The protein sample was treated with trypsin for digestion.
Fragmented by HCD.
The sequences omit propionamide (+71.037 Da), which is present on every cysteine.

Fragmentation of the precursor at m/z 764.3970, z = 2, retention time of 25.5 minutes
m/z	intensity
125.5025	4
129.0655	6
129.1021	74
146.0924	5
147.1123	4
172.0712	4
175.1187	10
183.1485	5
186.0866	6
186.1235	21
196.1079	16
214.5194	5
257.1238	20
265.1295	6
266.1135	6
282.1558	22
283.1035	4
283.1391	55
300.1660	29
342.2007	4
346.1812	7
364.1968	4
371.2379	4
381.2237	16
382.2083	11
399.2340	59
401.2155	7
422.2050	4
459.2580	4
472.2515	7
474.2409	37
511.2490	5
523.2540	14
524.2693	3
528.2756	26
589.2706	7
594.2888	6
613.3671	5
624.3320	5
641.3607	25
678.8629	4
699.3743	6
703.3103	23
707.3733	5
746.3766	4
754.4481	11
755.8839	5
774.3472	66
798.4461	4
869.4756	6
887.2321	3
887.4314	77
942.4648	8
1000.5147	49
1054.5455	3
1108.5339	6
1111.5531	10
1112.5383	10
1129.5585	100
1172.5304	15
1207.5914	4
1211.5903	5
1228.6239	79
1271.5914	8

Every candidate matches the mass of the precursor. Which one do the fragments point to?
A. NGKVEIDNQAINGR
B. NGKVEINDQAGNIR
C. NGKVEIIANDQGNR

Choose C, NGKVEIIANDQGNR.

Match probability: 0.99
Peaks accounted for: [(175.1187, "y1 +R"), (346.1812, "y3 +GN"), (474.2409, "y4 +Q"), (589.2706, "y5 +D"), (703.3103, "y6 +N"), (774.3472, "y7 +A"), (887.4314, "y8 +I"), (1000.5147, "y9 +I"), (1129.5585, "y10 +E"), (1228.6239, "y11 +V"), (678.8629, "y12^2 +K"), (707.3733, "y13^2 +G"), (172.0712, "b2 +NG"), (300.1660, "b3 +K"), (399.2340, "b4 +V"), (528.2756, "b5 +E"), (641.3607, "b6 +I"), (754.4481, "b7 +I"), (1054.5455, "b10 +AND"), (1111.5531, "y10-18"), (1112.5383, "y10-17"), (1211.5903, "y11-17"), (282.1558, "b3-18"), (283.1391, "b3-17"), (381.2237, "b4-18"), (382.2083, "b4-17"), (511.2490, "b5-17"), (624.3320, "b6-17"), (371.2379, "a4"), (613.3671, "a6"), (755.8839, "prec-17^2"), (186.0866, "int AN"), (186.1235, "int GK"), (342.2007, "int VEI")]